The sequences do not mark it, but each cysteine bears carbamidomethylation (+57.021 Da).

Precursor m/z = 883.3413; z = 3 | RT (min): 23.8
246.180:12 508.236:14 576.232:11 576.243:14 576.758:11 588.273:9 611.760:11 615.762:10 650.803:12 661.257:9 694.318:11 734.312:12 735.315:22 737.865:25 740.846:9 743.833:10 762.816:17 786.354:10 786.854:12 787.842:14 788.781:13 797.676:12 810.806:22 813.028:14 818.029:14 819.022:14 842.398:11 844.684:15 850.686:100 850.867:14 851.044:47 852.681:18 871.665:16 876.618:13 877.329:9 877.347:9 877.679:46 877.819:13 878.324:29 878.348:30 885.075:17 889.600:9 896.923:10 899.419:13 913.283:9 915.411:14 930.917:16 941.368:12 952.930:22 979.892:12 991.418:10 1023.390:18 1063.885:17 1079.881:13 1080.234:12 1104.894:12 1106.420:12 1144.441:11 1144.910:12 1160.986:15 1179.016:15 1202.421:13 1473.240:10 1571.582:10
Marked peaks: y2 +VK = 246.18, y6 = 734.31, b10^2+ = 576.24, b14^2+ = 810.81, b18^2+ = 1079.88, precursor-H3PO4^3+ = 850.69, precursor-H2O^3+ = 877.35, precursor-NH3^3+ = 877.68
ID: KPDGVKES[Phospho]TESS[Phospho]NTT[Phospho]IEDEDVK (0.10); else KPDGVKES[Phospho]TES[Phospho]SNTT[Phospho]IEDEDVK (0.10); else KPDGVKESTES[Phospho]S[Phospho]NTT[Phospho]IEDEDVK (0.05); else KPDGVKES[Phospho]TESSNT[Phospho]T[Phospho]IEDEDVK (0.05)
Too few site-determining ions to place the modification firmly.

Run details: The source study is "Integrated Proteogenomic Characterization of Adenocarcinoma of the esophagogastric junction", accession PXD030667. organism=Homo sapiens. The protease used was trypsin. Measurements were performed with autoflex as the instrument.